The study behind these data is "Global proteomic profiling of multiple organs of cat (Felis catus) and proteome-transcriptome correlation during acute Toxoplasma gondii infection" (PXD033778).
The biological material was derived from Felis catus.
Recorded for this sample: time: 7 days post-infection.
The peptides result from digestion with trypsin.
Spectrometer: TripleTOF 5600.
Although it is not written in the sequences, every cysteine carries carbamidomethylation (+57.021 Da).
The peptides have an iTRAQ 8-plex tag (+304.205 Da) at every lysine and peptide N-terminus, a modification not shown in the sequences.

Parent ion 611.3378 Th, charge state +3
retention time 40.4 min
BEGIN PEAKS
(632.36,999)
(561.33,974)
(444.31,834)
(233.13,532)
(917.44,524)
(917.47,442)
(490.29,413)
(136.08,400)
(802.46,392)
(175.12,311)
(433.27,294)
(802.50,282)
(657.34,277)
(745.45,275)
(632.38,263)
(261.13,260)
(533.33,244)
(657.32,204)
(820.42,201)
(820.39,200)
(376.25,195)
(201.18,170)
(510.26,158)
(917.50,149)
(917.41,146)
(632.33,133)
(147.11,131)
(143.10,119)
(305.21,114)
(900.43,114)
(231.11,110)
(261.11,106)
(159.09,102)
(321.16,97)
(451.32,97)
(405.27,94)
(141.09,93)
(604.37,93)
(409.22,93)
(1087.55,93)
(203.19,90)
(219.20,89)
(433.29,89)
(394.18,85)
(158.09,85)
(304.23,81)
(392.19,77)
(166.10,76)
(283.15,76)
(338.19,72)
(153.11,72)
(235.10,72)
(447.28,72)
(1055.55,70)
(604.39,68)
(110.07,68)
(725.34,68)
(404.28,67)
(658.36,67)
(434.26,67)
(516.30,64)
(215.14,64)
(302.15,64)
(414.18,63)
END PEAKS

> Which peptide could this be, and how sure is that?
QGAAIGIPYFTAYR
Estimated probability: 99%

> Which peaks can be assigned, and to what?
136.08 -> imm Y, 158.09 -> y1-NH3, 175.12 -> y1, 305.21 -> intact tag, 321.16 -> y2-NH3, 338.19 -> y2, 392.19 -> y3-NH3, 405.27 -> a1, 409.22 -> y3, 433.27 -> b1, 490.29 -> b2, 510.26 -> y4, 533.33 -> a3, 561.33 -> b3, 604.37 -> a4, 632.36 -> b4, 657.34 -> y5, 745.45 -> b5, 802.46 -> b6, 820.39 -> y6, 900.43 -> y7-NH3, 917.44 -> y7, 1087.55 -> y9

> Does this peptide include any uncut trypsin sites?
There are none.